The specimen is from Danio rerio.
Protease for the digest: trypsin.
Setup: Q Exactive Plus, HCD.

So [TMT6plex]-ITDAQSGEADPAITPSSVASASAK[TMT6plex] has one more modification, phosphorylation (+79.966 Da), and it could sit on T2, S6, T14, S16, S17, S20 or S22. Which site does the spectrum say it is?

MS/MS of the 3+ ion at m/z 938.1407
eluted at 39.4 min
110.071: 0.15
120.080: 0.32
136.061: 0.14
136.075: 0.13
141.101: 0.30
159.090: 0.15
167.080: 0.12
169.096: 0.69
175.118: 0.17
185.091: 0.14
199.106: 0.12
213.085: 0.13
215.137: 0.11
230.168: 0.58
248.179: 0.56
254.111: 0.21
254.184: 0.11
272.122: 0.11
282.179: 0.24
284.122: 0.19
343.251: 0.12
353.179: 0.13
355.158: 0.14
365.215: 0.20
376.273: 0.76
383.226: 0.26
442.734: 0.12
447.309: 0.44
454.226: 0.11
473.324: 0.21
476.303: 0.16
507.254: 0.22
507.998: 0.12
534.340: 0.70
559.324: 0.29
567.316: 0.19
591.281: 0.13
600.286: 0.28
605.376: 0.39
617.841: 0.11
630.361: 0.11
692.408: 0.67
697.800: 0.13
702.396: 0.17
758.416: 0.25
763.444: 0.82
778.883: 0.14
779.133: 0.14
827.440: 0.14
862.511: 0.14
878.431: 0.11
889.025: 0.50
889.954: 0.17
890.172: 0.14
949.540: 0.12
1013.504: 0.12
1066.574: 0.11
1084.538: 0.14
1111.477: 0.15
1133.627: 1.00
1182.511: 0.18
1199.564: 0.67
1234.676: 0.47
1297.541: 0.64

Answer: S6 ([TMT6plex]-ITDAQS[Phospho]GEADPAITPSSVASASAK[TMT6plex]). Evidence: b3 at 559.324, b4 at 630.361 and b5 at 758.416. Fits S6. Does not fit T2. The ion evidence from b9 at 1182.511, y11 at 1234.676 and b10 at 1297.541 matches a modified S6 and not a modification on T14. The site that agrees with y10 at 1133.627, y11 at 1234.676 and b10 at 1297.541 is S6 and not S16.

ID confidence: near certain, 99%
Peak identities:
y1	376.273
y2	447.309
y3	534.340
y4	605.376
y5	692.408
y6	763.444
y7	862.511
y8	949.540
y10	1133.627
y10²⁺	567.316
y11	1234.676
y11²⁺	617.841
b1	343.251
b3	559.324
b4	630.361
b5	758.416
b8	1111.477
b9	1182.511
b10	1297.541
b6-H3PO4	827.440
b8-H3PO4	1013.504
b9-H3PO4	1084.538
b10-H3PO4	1199.564
PA-CO internal	141.101
PS-H2O internal	167.080
PA internal	169.096
PS internal	185.091
TP internal	199.106
DP internal	213.085
IT internal	215.137
PSS-H2O internal	254.111
PSS internal	272.122
PAI internal	282.179
ADP internal	284.122
ADPA internal	355.158
PAIT internal	383.226
tag ion	230.168